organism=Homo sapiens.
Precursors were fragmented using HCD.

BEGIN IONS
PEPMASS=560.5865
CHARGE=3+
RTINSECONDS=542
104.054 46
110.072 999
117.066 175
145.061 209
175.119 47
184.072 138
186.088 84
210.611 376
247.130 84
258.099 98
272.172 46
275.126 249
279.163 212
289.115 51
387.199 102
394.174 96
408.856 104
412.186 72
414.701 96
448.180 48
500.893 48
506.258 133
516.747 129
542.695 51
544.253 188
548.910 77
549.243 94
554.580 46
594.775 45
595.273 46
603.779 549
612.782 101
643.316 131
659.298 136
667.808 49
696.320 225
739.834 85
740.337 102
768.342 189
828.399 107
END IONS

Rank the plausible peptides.
GSGSGQSSGFGQHGSGTGK (99%)

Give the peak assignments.
506.26 (y6), 643.32 (y7), 828.40 (y9), 414.70 (y9²⁺), 516.75 (y11²⁺), 603.78 (y13²⁺), 667.81 (y14²⁺), 696.32 (y15²⁺), 739.83 (y16²⁺), 768.34 (y17²⁺), 145.06 (b2), 289.12 (b4), 594.78 (y13-H2O²⁺), 659.30 (y14-NH3²⁺), 184.07 (b3-H2O), 117.07 (a2), 554.58 (parent-H2O³⁺), 186.09 (internal GQ), 110.07 (imm H), 595.27 (y13-H2O²⁺ iso1), 740.34 (y16²⁺ iso1)

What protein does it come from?
Filaggrin-2 (FLG2, Q5D862), residues 1119 to 1137.

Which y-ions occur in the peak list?
y6, y7, y9, y11, y13, y14, y15, y16 and y17.

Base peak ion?
Ion: imm H. m/z: 110.072. Corresponds to the immonium ion of histidine.